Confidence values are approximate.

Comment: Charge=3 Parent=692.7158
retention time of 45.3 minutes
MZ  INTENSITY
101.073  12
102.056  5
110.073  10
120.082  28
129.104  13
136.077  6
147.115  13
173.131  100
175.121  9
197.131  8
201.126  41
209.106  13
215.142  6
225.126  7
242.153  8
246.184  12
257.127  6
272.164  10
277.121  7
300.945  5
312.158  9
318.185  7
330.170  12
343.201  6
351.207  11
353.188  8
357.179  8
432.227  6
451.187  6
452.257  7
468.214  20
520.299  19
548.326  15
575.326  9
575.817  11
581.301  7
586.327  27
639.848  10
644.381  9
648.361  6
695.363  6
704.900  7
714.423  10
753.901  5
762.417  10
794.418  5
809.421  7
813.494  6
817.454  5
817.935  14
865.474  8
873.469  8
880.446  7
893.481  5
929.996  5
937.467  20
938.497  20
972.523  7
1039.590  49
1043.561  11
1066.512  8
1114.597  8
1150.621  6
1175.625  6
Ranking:
1. SLELQD[Dehydrated]LQQPEVKPNEVK (0.65)
2. SLE[Dehydrated]LQDLQQPEVKPNEVK (0.10)
Assigned peaks under the best match:
- 101.07: immonium Q
- 102.06: immonium E
- 129.10: y1-18
- 147.12: y1
- 173.13: a2
- 201.13: b2
- 242.15: LQ internal
- 246.18: y2
- 257.13: QQ internal
- 312.16: b3-18
- 330.17: b3
- 452.26: LQD[Dehydrated]L internal
- 468.21: ELQD[Dehydrated] internal
- 520.30: y9^2
- 575.33: y10-18^2
- 575.82: y10-17^2
- 586.33: y5
- 639.85: y11-17^2
- 648.36: y11^2
- 704.90: y12^2
- 714.42: y6
- 813.49: y7
- 865.47: y15-17^2
- 930.00: y16-17^2
- 938.50: y16^2
- 1039.59: y9
- 1150.62: y10-17

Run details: Experimental condition: material: bacterial cells; medium: meat simulation medium; time: exponential growth phase. The proteins had been digested by trypsin. Fragmentation by HCD; spectra measured on Q Exactive HF-X.